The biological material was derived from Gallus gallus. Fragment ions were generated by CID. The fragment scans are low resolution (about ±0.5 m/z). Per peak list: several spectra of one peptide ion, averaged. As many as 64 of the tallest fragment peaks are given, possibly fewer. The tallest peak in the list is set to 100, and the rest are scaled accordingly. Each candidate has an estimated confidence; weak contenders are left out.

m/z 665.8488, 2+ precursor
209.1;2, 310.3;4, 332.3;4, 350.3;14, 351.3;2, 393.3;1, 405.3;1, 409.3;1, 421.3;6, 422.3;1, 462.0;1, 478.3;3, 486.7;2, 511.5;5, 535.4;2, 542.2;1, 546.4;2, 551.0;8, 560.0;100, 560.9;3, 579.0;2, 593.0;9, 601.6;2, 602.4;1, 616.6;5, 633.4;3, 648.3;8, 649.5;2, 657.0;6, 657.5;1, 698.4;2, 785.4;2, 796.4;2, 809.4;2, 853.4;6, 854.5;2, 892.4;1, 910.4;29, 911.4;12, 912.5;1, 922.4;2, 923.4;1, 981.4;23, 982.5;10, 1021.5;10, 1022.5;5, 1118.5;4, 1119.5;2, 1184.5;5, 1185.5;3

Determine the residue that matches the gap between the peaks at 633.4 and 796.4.
Gap: 163.0 | Match: tyrosine (Y) | Residue mass: 163.1

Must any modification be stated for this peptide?
Modifications to report: none.

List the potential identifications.
VIHAGGYSHVYK, 0.99

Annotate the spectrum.
y10^2 (560.0); y8 (910.4); y9 (981.4); b3 (350.3); y8 iso1 (911.4); y9 iso1 (982.5); b10 (1021.5); b11^2 (593.0); b4 (421.3); y7 (853.4); parent-H2O^2 (657.0); b10 iso1 (1022.5); b11 (1184.5); y10 (1118.5); b3-H2O (332.3); y2 (310.3); y5 (633.4); b5 (478.3); b11 iso1 (1185.5); b9 (922.4); b7 (698.4); y7 iso1 (854.5); y10 iso1 (1119.5); y6 (796.4); b3 iso1 (351.3); b8 (785.4); b4 iso1 (422.3); b9 iso1 (923.4)

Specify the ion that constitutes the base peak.
That's y10^2 at m/z 560.0, in other words the last 10 residues (HAGGYSHVYK), charge 2+.